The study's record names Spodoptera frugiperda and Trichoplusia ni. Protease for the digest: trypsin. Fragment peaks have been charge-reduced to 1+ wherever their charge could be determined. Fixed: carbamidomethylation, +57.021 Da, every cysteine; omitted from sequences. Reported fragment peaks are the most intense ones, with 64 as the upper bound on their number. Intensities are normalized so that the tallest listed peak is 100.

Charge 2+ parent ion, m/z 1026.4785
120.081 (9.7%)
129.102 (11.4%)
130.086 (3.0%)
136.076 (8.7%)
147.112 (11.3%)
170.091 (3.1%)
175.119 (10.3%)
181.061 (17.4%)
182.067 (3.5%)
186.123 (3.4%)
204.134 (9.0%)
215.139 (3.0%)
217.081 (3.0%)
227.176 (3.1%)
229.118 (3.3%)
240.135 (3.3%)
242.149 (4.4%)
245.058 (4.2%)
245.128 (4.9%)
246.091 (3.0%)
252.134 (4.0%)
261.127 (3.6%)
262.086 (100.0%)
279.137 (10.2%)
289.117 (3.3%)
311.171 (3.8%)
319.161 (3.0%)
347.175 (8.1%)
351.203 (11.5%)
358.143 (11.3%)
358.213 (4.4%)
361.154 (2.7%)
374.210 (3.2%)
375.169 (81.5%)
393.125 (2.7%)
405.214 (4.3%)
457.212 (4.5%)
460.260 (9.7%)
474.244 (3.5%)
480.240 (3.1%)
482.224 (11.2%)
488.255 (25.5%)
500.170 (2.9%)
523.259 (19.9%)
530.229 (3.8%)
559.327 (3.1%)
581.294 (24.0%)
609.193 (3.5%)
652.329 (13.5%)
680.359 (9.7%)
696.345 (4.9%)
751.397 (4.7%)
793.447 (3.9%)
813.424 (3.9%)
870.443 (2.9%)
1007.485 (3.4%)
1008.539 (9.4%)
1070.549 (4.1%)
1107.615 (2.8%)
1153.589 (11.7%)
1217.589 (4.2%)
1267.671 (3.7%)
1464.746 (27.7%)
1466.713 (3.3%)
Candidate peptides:
  TDMNM[+15.9949]LIM[+15.9949]NYLVTEGFK [0.70]
  TDM[+15.9949]NMLIM[+15.9949]NYLVTEGFK [0.25]
The doubt is over which residue is modified.
Neutral mass: 2050.942 Da
Fragment matches (top candidate): 581.294 = y5, 1153.589 = y10-CH4SO, 351.203 = y3, 129.102 = y1-H2O, 147.112 = y1, 120.081 = F immonium, 680.359 = y6, 136.076 = Y immonium, 1217.589 = y10, 1070.549 = y9, 793.447 = y7, 609.193 = b5, 480.240 = y4, 130.086 = y1-NH3, 217.081 = b2